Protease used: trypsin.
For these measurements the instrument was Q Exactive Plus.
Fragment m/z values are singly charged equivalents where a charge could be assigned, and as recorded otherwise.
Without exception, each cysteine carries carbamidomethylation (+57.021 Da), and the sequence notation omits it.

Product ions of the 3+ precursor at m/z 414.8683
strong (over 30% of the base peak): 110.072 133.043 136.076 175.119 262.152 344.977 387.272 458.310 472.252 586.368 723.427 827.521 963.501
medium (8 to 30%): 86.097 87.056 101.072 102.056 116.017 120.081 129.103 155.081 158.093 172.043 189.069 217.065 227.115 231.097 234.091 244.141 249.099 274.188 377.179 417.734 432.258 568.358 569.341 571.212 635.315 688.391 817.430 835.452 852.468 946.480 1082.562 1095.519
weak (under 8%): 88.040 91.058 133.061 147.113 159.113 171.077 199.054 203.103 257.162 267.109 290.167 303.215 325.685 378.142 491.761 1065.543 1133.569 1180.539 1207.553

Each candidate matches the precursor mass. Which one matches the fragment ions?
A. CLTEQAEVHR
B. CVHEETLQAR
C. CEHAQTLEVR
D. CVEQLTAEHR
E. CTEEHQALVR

Choice E, CTEEHQALVR. The counts of b and y ions that match are 2 for A, 2 for B, 3 for C, 2 for D and 8 for E.

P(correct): 99%
Fragment assignments: 175.119: y1, 274.188: y2, 387.272: y3, 458.310: y4, 586.368: y5, 723.427: y6, 852.468: y7, 1082.562: y9, 158.093: y1-NH3, 257.162: y2-NH3, 569.341: y5-NH3, 417.734: y7-H2O 2+, 963.501: y8-H2O, 1065.543: y9-NH3, 133.043: a1, 234.091: a2, 203.103: TE-CO internal, 231.097: TE internal, 249.099: EH-H2O internal, 267.109: EH internal, 86.097: imm. L/I, 101.072: imm. Q, 102.056: imm. E, 110.072: imm. H